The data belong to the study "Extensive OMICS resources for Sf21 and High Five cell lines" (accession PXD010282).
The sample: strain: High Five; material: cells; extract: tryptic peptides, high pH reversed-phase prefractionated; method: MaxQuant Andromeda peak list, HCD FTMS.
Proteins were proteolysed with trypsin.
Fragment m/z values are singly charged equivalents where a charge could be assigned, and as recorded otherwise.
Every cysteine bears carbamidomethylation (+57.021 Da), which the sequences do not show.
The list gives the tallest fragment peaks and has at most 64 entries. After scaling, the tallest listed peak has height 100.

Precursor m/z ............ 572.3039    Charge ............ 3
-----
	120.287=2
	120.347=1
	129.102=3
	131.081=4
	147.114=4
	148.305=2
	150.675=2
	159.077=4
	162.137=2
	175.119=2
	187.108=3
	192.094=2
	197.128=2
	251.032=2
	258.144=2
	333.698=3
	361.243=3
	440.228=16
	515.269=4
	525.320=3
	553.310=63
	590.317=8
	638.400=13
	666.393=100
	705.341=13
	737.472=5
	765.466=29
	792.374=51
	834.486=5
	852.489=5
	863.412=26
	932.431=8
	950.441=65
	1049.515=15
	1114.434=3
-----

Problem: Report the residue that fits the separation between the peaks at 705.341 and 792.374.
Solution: Measured gap 87.033 versus residue mass 87.032: a match to serine (S).

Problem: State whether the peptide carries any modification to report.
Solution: The answer is no.

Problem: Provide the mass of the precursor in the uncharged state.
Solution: First m/z − 1.00728, then × 3: 1713.890 Da.

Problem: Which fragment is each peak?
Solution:
147.114: y1 +K
361.243: y3 +TI
590.317: y5 +DN
705.341: y6 +D
792.374: y7 +S
863.412: y8 +A
950.441: y9 +S
1049.515: y10 +V
440.228: b4
553.310: b5 +L
666.393: b6 +L
333.698: b6^2
765.466: b7 +V
852.489: b8 +S
129.102: y1-H2O
932.431: y9-H2O
834.486: b8-H2O
638.400: a6
737.472: a7
131.081: internal SA-CO
159.077: internal SA
187.108: internal VS
258.144: internal VSA

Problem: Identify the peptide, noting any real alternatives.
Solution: RGPELLVSASDDNTIK
Estimated probability: 99%